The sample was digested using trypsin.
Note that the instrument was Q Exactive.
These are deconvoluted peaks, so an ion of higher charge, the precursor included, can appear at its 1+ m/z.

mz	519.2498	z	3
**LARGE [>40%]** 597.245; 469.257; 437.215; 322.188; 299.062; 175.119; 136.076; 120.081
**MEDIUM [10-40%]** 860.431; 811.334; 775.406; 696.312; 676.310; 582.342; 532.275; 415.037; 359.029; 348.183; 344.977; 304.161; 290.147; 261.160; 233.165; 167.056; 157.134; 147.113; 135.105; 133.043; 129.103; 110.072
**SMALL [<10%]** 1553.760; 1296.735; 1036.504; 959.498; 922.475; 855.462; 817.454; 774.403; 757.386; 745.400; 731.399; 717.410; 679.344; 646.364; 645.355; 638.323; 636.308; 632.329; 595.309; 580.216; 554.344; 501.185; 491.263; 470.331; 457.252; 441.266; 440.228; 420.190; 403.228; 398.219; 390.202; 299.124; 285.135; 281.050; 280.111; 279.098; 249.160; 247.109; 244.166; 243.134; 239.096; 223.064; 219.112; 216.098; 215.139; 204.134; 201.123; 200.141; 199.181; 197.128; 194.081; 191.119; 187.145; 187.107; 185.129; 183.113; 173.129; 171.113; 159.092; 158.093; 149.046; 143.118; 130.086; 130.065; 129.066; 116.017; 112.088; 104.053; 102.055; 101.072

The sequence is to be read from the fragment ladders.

With m/z 519.2498 and charge 3+, the precursor has a neutral mass of 1554.728 Da.

The y ladder begins at 19.018 (water plus a proton) and is read from the C-terminus:
y1 175.119: +156.101 = R
y2 290.147: +115.028 = D
y3 437.215: +147.068 = F
y4 597.245: +160.030 = C(+57.02)
y5 696.312: +99.067 = V
y6 811.334: +115.022 = D
Taking the last y ion from MH+ leaves 744.40 = an unresolved gap

b series read N-terminus first; origin at a proton (1.007):
b2 185.129: +184.122 = possibly A + L/I (order not shown)
b3 322.188: +137.059 = H
b4 469.257: +147.069 = F
b5 582.342: +113.085 = L/I
b6 745.400: +163.058 = Y
b7 860.431: +115.031 = D
b8 959.498: +99.067 = V

Result: <184.122>HFLYDVC[+57.0215]FDR, incomplete where a mass is shown. Read L as L or I.

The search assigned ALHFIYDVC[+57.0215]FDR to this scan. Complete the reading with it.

184.122 Da is AL, whose residues add up to 184.121.
Whole peptide: calculated 1554.729 Da, measured 1554.728.

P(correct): 99%
Marked peaks:
- imm(H), 110.072
- imm(R-NH3), 112.088
- imm(F), 120.081
- imm(C(cam)), 133.043
- imm(Y), 136.076
- a2, 157.134
- y1-NH3, 158.093
- y1, 175.119
- b2, 185.129
- y3^2, 219.112
- int(FI-CO), 233.165
- int(FI), 261.160
- int(YD), 279.098
- int(HF), 285.135
- y2, 290.147
- y4^2, 299.124
- b3, 322.188
- int(LHF), 398.219
- y3-NH3, 420.190
- y3, 437.215
- b4, 469.257
- a5, 554.344
- y4-NH3, 580.216
- b5, 582.342
- y4, 597.245
- y5, 696.312
- a6, 717.410
- b6, 745.400
- y6, 811.334
- b7, 860.431
- b8, 959.498